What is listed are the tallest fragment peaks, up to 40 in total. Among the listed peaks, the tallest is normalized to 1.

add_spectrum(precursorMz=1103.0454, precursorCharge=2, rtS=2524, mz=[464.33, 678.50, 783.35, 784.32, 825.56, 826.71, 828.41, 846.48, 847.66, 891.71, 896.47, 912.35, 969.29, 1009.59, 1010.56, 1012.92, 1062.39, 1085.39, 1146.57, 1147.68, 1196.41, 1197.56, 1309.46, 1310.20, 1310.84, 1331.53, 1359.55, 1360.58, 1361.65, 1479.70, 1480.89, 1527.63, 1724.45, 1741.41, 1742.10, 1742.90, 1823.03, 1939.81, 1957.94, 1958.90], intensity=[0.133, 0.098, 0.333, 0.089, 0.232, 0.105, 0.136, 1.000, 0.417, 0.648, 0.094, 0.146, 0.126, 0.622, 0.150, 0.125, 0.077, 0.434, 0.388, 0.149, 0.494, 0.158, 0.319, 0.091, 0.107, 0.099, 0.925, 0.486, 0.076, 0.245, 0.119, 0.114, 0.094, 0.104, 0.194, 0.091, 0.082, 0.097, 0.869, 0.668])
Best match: VN[Ammonia-loss]AGVSSQGLYHYPATITDTK (confidence 0.70)
Precursor neutral mass: 2204.076 Da
Peak labels: y_4 (464.33) | y_6 (678.50) | b_9 (783.35) | b_9 13C (784.32) | y_8-H2O (828.41) | y_8 (846.48) | y_8 13C (847.66) | y_16(2+) (891.71) | b_10 (896.47) | y_18(2+) (969.29) | y_9 (1009.59) | y_9 13C (1010.56) | y_10 (1146.57) | y_10 13C (1147.68) | b_12 (1196.41) | b_12 13C (1197.56) | y_11 (1309.46) | b_13 (1359.55) | b_13 13C (1360.58) | y_13 (1479.70) | y_13 13C (1480.89) | b_15 (1527.63) | b_19-H2O (1939.81) | b_19 (1957.94) | b_19 13C (1958.90)

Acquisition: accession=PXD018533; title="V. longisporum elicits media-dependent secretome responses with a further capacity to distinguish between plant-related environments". Organism(s): Verticillium longisporum. Experimental condition: strain: Vl43; material: culture supernatant (exoproteome); medium: simulated xylem medium; time: 4 days in test medium after 4 days pre-culture. The digesting enzyme was trypsin. Acquisition details: instrument LTQ Orbitrap Velos, fragmentation CID. Fragments were measured at unit resolution, so match them within 0.5 m/z.